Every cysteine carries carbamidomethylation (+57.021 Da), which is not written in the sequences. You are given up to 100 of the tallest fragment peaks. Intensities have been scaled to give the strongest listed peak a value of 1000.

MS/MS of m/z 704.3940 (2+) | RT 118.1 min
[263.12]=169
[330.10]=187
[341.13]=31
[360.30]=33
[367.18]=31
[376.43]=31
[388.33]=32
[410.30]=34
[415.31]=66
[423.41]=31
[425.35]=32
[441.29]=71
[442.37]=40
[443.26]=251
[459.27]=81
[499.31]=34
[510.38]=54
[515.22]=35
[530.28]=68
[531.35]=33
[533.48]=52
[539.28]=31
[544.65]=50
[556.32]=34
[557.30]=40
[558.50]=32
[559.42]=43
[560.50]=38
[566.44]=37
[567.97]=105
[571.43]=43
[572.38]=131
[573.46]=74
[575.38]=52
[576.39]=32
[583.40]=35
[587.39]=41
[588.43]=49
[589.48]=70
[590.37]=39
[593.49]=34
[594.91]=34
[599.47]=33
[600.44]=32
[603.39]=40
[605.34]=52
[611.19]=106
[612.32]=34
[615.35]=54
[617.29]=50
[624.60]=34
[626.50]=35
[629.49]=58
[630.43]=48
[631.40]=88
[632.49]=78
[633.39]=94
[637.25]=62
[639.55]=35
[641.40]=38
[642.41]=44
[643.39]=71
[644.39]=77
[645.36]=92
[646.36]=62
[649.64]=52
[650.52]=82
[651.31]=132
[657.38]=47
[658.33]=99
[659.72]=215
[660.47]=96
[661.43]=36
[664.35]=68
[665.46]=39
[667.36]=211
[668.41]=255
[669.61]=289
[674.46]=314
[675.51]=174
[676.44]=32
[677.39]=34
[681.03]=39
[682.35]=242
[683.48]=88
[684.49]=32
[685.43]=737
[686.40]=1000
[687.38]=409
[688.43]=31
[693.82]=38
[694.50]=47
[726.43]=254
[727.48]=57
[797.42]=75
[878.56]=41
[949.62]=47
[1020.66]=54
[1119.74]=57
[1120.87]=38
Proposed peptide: AIPDLTAPVAAVQAA 90%
PTMs: none; Chemical formula: C63H106N16O20; Share of listed intensity explained: 15%; Backbone bonds with an ion: 7 of 14; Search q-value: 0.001; Protein's organism: Homo sapiens; Order not shown by the fragments: A1-L5, P8-V9, Q13-A15
Peak labels: {"388.33": "y4+", "459.27": "y5+", "510.38": "b5+", "530.28": "y6+", "583.40": "a6+", "611.19": "b6+", "664.35": "b7-H2O+", "682.35": "b7+", "683.48": "b7+ iso1", "726.43": "y8+", "727.48": "y8+ iso1", "797.42": "y9+", "878.56": "b9+", "949.62": "b10+", "1020.66": "b11+", "1119.74": "b12+", "1120.87": "b12+ iso1"}

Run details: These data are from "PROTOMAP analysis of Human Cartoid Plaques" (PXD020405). Sample organism: Homo sapiens. Conditions of this sample: material: carotid atherosclerotic plaque tissue; clinical group: carotid atherosclerosis; method: SDS-PAGE in-gel tryptic digest, label-free LC-MS/MS; fraction: gel band 9. Digestion was done with trypsin. The peptide ions were fragmented by CID. MS2 resolution: low (0.5 m/z tolerance).